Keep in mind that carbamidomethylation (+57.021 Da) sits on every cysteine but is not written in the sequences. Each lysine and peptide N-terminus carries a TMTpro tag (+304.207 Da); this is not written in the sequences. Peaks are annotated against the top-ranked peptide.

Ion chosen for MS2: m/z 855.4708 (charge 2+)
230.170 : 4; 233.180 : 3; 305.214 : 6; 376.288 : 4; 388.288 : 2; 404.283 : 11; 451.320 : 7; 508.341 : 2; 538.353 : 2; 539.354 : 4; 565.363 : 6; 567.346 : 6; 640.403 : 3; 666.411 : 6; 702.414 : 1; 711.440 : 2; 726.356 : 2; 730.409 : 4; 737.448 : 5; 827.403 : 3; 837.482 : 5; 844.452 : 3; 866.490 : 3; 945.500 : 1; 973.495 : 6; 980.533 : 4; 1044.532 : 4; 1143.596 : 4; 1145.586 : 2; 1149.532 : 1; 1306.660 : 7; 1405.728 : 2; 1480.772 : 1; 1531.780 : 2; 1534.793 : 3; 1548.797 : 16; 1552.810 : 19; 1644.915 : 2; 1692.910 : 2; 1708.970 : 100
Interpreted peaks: y1 (451.320); y2 (508.341); y3 (565.363); y4 (666.411); y5 (737.448); y6 (866.490); y7 (980.533); y8 (1143.596); y9 (1306.660); b1 (404.283); b2 (567.346); b3 (730.409); b4 (844.452); b5 (973.495); b6 (1044.532); b7 (1145.586); a1 (376.288); a2 (539.354); a3 (702.414); a5 (945.500); whole tag (305.214)
Proposed peptides:
  VYYNEATGGK (99%)
Modifications: only the fixed ones
Mass error: -0.6 ppm
Backbone bonds with an ion: 9 of 9
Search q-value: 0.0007
Measured neutral mass: 1708.927 Da
Specificity: one end was not made by the enzyme
Residues whose order the peaks leave open: none

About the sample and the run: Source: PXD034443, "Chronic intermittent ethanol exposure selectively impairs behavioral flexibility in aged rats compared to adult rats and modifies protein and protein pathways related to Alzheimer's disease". organism=Rattus norvegicus. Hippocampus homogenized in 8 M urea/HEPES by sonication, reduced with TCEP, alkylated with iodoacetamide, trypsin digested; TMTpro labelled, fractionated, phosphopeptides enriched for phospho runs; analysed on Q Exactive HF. The protease here was trypsin. Instrument of acquisition: Q Exactive HF.